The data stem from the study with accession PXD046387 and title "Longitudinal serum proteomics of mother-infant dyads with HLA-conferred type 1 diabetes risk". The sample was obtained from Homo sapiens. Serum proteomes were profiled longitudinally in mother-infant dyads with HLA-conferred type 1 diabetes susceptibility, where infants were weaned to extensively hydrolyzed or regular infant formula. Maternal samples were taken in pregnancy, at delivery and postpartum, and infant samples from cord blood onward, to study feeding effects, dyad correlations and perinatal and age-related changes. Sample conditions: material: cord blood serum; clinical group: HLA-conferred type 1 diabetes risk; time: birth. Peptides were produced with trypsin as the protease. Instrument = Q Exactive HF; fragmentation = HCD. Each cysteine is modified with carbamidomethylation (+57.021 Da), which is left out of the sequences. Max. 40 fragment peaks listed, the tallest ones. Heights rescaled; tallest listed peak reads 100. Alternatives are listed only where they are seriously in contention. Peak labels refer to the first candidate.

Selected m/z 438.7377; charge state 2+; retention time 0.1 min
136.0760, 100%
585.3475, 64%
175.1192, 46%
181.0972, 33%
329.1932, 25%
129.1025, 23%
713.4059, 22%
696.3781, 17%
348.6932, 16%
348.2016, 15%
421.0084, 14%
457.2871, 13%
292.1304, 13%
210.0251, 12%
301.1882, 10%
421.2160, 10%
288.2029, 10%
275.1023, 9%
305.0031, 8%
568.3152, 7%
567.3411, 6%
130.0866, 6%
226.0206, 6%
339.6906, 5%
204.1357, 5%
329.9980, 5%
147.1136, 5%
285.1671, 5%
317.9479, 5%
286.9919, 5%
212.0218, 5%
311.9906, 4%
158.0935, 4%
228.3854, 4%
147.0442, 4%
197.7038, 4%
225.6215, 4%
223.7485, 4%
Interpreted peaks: 147.1136 (y1), 204.1357 (y2), 301.1882 (y3), 457.2871 (y4), 585.3475 (y5), 713.4059 (y6), 292.1304 (b2), 129.1025 (y1-H2O), 130.0866 (y1-NH3), 568.3152 (y5-NH3), 696.3781 (y6-NH3), 348.6932 (y6-NH3²⁺), 275.1023 (b2-NH3), 285.1671 (int. QR), 136.0760 (imm Y)
Interpretation: YQQRPGK (0.99)
Mods: none | Mass error: -0.6 ppm | Explained intensity: 57% | Bond coverage: 6 of 6 | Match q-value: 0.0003 | From protein: Immunoglobulin lambda variable 9-49 (IGLV9-49, A0A0B4J1Y8) | Location: 55-61 | Peptide ends: one end was not made by the enzyme